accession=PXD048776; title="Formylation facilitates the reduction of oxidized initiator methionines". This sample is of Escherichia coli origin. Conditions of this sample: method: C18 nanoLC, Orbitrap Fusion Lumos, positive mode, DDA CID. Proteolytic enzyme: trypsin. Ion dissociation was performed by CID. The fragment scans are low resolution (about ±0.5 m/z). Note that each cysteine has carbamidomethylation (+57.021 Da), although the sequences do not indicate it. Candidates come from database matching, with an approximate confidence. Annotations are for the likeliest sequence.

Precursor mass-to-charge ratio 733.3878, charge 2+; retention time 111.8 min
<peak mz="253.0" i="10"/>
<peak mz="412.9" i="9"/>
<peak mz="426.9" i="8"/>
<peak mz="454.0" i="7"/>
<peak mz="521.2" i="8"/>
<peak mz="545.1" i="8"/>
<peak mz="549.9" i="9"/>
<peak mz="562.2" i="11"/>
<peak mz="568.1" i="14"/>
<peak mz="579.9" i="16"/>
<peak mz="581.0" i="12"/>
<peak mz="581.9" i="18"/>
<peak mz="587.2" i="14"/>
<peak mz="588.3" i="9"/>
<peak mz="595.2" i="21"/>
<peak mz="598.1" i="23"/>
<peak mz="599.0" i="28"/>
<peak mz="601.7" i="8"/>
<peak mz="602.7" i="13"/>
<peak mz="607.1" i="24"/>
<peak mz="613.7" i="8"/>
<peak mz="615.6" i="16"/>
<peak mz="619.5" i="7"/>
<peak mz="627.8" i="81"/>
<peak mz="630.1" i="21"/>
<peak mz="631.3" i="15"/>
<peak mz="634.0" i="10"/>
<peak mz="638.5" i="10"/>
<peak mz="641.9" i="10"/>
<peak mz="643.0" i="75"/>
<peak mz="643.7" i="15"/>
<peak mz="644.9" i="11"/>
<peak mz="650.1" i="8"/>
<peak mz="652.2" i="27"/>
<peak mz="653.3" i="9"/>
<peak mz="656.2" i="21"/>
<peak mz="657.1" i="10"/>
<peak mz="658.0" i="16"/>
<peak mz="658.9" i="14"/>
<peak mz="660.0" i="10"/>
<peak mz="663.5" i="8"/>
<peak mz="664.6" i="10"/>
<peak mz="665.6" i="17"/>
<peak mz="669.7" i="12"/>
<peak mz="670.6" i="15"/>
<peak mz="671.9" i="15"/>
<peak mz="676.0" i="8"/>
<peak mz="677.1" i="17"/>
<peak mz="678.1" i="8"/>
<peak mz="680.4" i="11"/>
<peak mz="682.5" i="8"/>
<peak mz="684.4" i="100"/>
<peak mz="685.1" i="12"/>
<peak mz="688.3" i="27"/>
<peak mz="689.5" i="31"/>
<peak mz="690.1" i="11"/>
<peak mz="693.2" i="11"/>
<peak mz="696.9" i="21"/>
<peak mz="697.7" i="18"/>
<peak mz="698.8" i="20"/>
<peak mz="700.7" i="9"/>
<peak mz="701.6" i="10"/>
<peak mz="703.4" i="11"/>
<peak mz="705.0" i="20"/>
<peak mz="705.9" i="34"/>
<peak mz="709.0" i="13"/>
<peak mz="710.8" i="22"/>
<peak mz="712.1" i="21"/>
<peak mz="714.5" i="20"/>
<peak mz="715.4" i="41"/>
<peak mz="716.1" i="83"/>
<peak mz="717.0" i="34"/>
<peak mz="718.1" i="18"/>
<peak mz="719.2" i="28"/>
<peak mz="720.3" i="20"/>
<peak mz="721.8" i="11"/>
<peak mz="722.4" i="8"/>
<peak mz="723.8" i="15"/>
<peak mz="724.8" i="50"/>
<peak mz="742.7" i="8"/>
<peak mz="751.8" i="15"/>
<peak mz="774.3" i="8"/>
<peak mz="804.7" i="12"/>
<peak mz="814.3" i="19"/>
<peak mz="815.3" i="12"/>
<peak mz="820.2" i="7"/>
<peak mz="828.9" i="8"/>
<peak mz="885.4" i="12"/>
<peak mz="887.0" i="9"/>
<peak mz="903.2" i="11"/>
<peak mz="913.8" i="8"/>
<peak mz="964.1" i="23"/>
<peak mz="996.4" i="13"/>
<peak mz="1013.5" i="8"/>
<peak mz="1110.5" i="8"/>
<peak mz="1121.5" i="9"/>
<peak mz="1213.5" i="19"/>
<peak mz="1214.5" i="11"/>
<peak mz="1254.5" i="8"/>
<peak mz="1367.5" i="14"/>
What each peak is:
253.0: y2
587.2: b5
652.2: y6
653.3: y6 iso1
684.4: b6-NH3
724.8: precursor-H2O++
814.3: b7
815.3: b7 iso1
885.4: b8
1013.5: b9
Putative peptide: TMLLQNIAQSIAY [less likely, 35%]
Precursor neutral mass: 1464.761 Da